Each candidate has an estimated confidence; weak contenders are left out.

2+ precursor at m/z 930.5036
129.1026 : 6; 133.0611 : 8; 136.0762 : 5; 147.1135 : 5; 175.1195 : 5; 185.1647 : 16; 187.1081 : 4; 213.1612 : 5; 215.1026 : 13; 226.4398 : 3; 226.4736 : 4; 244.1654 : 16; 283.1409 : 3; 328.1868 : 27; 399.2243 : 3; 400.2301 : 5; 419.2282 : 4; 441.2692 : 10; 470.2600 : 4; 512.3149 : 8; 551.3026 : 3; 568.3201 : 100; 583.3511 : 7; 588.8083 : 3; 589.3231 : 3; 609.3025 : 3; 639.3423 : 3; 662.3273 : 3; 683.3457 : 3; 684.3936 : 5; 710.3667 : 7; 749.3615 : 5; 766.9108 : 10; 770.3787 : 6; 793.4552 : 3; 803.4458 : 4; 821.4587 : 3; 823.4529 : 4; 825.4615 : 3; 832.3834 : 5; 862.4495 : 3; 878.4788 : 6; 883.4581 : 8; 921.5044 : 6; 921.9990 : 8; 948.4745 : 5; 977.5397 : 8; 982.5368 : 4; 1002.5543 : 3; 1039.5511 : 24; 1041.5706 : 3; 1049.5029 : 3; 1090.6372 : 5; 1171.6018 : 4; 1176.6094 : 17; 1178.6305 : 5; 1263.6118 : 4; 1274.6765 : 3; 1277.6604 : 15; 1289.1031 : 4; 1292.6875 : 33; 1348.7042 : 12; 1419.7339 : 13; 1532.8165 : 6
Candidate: DVIIAATHGVLSDPAPQR
ID confidence: 99%
Elemental formula: C81H134N24O26
Calculated mass: 1858.9901 Da
Mass error: +1.4 ppm
Explained intensity: 78%
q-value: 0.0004
Neutral mass: 1858.993 Da
Stretches of unproven order: D1-V2, P14-A15, P16-Q17
Interpreted peaks: y1 175.1195 | int. VI-CO 185.1647 | a2 187.1081 | int. VI 213.1612 | b2 215.1026 | b3 328.1868 | y3 400.2301 | b4 441.2692 | b5 512.3149 | y5 568.3201 | b6 583.3511 | y11²⁺ 588.8083 | b12²⁺ 589.3231 | y12²⁺ 639.3423 | y6 683.3457 | b7 684.3936 | y14²⁺ 710.3667 | y15²⁺ 766.9108 | y7 770.3787 | a8 793.4552 | b8-H2O 803.4458 | b8 821.4587 | y16²⁺ 823.4529 | b9 878.4788 | y8 883.4581 | precursor-H2O²⁺ 921.5044 | precursor-NH3²⁺ 921.9990 | b10 977.5397 | y9 982.5368 | y10 1039.5511 | b11 1090.6372 | y11 1176.6094 | b13-H2O 1274.6765 | y12 1277.6604 | b13 1292.6875 | y13 1348.7042 | y14 1419.7339 | y15 1532.8165

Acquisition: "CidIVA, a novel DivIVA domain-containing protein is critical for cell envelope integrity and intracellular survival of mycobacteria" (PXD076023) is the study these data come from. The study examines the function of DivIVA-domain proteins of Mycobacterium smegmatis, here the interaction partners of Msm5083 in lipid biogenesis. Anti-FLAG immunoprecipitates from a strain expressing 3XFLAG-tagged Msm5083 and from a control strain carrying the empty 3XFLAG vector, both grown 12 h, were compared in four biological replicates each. Sample details: organism: Mycobacterium smegmatis; material: cell lysate immunoprecipitate; treatment: anti-FLAG pull-down; time: 12 h growth. Digestion enzyme: trypsin. The spectra come from orbitrap, and fragmentation was by HCD.